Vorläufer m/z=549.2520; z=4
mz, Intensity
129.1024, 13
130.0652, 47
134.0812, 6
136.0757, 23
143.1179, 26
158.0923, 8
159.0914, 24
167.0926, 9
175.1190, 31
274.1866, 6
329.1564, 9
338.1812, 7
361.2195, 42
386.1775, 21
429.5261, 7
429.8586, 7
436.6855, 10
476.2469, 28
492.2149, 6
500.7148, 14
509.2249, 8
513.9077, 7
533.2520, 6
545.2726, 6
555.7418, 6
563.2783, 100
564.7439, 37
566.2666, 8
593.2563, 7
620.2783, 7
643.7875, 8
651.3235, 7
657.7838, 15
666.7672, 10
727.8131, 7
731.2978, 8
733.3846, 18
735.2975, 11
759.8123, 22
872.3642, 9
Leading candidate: [+57.0215]-RGDYADHQQWM[+15.9949]GLSDSVR 50%; alternatively RGD[+57.0215]YADHQQWM[+15.9949]GLSDSVR 5%
The peaks do not settle the modification site.
Precursor neutral mass: 2192.979 Da
Matched peaks for the leading candidate: immonium Y = 136.0757, y1-NH3 = 158.0923, immonium W = 159.0914, y1 = 175.1190, y2 = 274.1866, y3 = 361.2195, b3 = 386.1775, b7^2 = 436.6855, y4 = 476.2469, b8^2 = 500.7148, prec-CH4SO^4 = 533.2520, y5-H2O = 545.2726, b9-H2O^2 = 555.7418, y5 = 563.2783, b9^2 = 564.7439, b5 = 620.2783, b10^2 = 657.7838, b11^2 = 731.2978, y7 = 733.3846, b12^2 = 759.8123, b7 = 872.3642

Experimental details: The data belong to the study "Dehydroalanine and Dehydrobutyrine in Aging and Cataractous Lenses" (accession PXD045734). Sample source (organism): Homo sapiens. The sample: material: lens fiber cells; extract: urea-insoluble fraction; lens region: inner nucleus. The protease here was trypsin. Spectra from Q Exactive, fragmentation method HCD.